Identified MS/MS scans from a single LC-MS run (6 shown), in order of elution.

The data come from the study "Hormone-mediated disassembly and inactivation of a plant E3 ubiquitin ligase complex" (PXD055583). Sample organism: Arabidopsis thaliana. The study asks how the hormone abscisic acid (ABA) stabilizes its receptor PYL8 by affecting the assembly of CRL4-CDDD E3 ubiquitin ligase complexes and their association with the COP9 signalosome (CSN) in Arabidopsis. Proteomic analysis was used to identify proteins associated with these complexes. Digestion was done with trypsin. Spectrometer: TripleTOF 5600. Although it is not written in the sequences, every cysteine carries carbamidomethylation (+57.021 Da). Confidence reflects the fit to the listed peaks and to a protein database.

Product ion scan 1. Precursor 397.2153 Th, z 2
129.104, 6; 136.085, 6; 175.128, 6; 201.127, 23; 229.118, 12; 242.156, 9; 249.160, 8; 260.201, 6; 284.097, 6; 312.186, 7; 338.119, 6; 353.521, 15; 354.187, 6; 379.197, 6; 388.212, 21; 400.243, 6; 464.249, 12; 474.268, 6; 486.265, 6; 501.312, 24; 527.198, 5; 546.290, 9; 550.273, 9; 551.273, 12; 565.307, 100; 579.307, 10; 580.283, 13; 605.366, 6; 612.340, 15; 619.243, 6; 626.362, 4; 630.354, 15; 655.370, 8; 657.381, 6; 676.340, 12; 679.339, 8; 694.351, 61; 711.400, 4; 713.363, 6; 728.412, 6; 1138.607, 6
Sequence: VETGM(ox)IK - 0.95
PTMs: oxidation on M5 | Calculated monoisotopic mass: 792.4051 Da | Neutral mass: 792.416 Da
Matched peaks: 260.201 (y2), 464.249 (y4), 565.307 (y5), 694.351 (y6), 229.118 (b2), 129.104 (y1-H2O), 630.354 (y6-CH4SO), 676.340 (y6-H2O), 201.127 (a2), 388.212 (precursor-H2O^2+)

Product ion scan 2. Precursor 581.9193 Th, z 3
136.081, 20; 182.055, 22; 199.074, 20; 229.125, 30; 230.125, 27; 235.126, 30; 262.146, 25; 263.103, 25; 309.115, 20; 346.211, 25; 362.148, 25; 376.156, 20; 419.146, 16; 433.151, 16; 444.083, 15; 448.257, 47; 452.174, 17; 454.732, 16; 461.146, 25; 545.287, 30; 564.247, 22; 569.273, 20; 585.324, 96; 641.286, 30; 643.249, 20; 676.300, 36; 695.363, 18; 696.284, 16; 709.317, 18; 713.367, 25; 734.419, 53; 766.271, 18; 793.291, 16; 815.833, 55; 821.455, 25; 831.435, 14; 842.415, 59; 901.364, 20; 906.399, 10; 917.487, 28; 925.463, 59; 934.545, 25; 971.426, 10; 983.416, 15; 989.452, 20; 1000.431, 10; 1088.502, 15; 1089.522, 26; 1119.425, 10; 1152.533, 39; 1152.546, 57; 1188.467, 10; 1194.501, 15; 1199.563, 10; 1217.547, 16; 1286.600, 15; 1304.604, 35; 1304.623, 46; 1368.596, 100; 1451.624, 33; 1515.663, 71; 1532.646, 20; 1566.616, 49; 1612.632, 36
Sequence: IDM(ox)SEYM(ox)EQHSVSR - 0.99
PTMs: oxidation on M3 and oxidation on M7 | Calculated monoisotopic mass: 1742.7240 Da | Neutral mass: 1742.736 Da
Matched peaks: 448.257 (y4), 713.367 (y6), 842.415 (y7), 989.452 (y8), 1152.533 (y9), 641.286 (y10^2+), 1368.596 (y11), 815.833 (y13^2+), 376.156 (b3), 695.363 (y6-H2O), 1451.624 (y12-CH4SO), 1612.632 (y13-H2O)

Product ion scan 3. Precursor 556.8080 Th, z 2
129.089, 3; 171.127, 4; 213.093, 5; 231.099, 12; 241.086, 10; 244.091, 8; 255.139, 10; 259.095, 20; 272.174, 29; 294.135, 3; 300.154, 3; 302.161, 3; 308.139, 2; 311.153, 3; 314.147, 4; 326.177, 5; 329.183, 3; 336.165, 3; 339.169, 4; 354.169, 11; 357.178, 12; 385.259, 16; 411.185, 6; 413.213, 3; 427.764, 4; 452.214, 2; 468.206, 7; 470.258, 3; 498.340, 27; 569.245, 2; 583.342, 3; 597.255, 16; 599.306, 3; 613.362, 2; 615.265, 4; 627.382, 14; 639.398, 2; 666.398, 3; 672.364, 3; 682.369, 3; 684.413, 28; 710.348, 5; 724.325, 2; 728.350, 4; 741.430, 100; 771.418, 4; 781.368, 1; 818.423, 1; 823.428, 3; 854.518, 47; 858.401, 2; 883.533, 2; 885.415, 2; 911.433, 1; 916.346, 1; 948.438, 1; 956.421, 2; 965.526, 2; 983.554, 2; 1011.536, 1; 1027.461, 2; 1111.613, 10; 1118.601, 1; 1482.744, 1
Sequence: EELGGEIIPR - 0.99
PTMs: none | Calculated monoisotopic mass: 1111.5873 Da | Neutral mass: 1111.601 Da
Matched peaks: 272.174 (y2), 385.259 (y3), 498.340 (y4), 627.382 (y5), 684.413 (y6), 741.430 (y7), 854.518 (y8), 427.764 (y8^2+), 983.554 (y9), 259.095 (b2), 615.265 (b6), 728.350 (b7), 666.398 (y6-H2O), 241.086 (b2-H2O), 354.169 (b3-H2O), 411.185 (b4-H2O), 468.206 (b5-H2O), 597.255 (b6-H2O), 710.348 (b7-H2O), 823.428 (b8-H2O), 231.099 (a2), 357.178 (int ELGG)

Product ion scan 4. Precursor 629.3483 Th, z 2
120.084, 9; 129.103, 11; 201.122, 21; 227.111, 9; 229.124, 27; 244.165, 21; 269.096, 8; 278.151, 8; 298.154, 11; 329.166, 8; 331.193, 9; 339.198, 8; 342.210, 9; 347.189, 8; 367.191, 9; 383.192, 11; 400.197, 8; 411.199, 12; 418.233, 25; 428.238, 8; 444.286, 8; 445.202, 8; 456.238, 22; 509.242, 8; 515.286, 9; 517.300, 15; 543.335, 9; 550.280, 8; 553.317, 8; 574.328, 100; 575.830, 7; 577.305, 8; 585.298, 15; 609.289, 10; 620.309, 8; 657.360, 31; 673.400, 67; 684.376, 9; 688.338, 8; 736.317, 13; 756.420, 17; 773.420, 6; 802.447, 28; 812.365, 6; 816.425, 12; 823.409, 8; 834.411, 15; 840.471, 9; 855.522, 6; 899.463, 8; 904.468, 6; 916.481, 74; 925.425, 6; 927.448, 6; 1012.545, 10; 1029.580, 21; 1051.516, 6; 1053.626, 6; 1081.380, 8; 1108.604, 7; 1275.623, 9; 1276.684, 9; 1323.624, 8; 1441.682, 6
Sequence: DLLNEVGVATAR - 0.99
PTMs: none | Calculated monoisotopic mass: 1256.6725 Da | Neutral mass: 1256.682 Da
Matched peaks: 418.233 (y4), 517.300 (y5), 574.328 (y6), 673.400 (y7), 802.447 (y8), 916.481 (y9), 1029.580 (y10), 515.286 (y10^2+), 456.238 (b4), 585.298 (b5), 1012.545 (b10), 899.463 (y9-NH3), 823.409 (b8-NH3), 201.122 (a2)

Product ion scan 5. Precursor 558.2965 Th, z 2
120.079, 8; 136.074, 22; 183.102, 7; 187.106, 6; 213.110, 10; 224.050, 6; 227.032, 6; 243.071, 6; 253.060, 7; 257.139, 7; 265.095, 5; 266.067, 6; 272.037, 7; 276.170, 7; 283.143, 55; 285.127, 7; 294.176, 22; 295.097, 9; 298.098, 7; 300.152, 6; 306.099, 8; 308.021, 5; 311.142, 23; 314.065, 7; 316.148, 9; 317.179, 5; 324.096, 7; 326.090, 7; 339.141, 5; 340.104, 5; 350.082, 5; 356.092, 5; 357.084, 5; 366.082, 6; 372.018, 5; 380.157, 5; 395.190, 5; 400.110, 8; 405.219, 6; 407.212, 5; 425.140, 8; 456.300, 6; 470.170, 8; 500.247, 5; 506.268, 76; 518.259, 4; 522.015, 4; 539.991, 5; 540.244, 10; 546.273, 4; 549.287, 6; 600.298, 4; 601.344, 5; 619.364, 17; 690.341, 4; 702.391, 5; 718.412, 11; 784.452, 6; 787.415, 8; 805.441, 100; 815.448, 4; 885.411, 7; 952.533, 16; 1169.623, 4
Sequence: YFSVIPDFK - 0.90
PTMs: none | Calculated monoisotopic mass: 1114.5699 Da | Neutral mass: 1114.578 Da
Matched peaks: 294.176 (y2), 506.268 (y4), 718.412 (y6), 805.441 (y7), 311.142 (b2), 276.170 (y2-H2O), 601.344 (y5-H2O), 380.157 (b3-H2O), 283.143 (a2), 549.287 (precursor-H2O^2+), 187.106 (int SV), 120.079 (Imm-F), 136.074 (Imm-Y)

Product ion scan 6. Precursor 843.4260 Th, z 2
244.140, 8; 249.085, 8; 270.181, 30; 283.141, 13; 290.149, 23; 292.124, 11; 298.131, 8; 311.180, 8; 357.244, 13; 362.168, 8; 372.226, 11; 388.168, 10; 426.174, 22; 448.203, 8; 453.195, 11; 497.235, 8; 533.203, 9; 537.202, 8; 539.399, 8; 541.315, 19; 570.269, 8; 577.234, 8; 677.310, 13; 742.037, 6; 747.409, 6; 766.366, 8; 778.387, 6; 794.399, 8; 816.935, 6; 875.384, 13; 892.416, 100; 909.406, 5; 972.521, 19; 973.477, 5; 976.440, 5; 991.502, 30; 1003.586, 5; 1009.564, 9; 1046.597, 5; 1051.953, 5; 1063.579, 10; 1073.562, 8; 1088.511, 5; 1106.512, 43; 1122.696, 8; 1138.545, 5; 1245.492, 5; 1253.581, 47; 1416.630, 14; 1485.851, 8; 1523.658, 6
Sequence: GLVYFDVPVYQDDR - 0.90
PTMs: none | Calculated monoisotopic mass: 1684.8097 Da | Neutral mass: 1684.837 Da
Matched peaks: 290.149 (y2), 892.416 (y7), 991.502 (y8), 1106.512 (y9), 1253.581 (y10), 1416.630 (y11), 270.181 (b3), 794.399 (b7), 875.384 (y7-NH3), 973.477 (y8-H2O), 1088.511 (y9-H2O), 972.521 (b9-H2O), 362.168 (int FDV)